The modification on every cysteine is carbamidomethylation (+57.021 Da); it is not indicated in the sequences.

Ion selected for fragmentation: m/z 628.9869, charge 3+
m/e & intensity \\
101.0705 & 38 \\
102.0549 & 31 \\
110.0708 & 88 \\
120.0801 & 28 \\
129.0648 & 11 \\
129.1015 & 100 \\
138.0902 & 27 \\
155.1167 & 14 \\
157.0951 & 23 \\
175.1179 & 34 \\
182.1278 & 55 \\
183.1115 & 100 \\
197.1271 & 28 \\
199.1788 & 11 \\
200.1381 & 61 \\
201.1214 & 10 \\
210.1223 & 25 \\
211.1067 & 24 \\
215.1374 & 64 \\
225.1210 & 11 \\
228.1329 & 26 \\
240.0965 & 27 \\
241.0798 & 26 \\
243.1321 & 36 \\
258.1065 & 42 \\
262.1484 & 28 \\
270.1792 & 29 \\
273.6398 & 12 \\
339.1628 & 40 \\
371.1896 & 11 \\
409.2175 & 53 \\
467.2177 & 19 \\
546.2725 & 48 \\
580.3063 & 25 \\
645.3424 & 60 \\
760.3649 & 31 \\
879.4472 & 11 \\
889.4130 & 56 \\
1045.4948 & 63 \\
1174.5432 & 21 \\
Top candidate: QVQEILEGVEDVHFSR (90%)
Elemental formula: C82H129N23O28
Theoretical neutral mass: 1883.9377 Da
Bonds covered: 10 of 15
Source protein: PhoH-like protein (SCO2532, Q9L2L5)
Location: 296-311
Protein's organism: Streptomyces coelicolor
Precursor neutral mass: 1883.939 Da
Order not fixed by the main ion series: Q1-V2, Q3-L6, G8-V9
Peak assignments:
101.0705 → a1
102.0549 → imm E
110.0708 → imm H
120.0801 → imm F
129.1015 → int(GV-CO)
157.0951 → int(GV)
175.1179 → y1
200.1381 → a2
210.1223 → b2-H2O
211.1067 → b2-NH3
215.1374 → int(EI-CO)
225.1210 → int(EI-H2O)
228.1329 → b2
240.0965 → int(QE-H2O)
243.1321 → int(EI)
258.1065 → int(QE)
262.1484 → y2
273.6398 → y4++
339.1628 → b3-NH3
371.1896 → int(QEI)
409.2175 → y3
467.2177 → b4-H2O
546.2725 → y4
580.3063 → b5-H2O
645.3424 → y5
760.3649 → y6
879.4472 → b8-H2O
889.4130 → y7
1045.4948 → y9
1174.5432 → y10

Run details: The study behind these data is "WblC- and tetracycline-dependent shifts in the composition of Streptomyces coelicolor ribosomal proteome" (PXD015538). The specimen is from Streptomyces coelicolor A3(2). Enzyme: trypsin. Fragmentation by HCD; spectra measured on Q Exactive.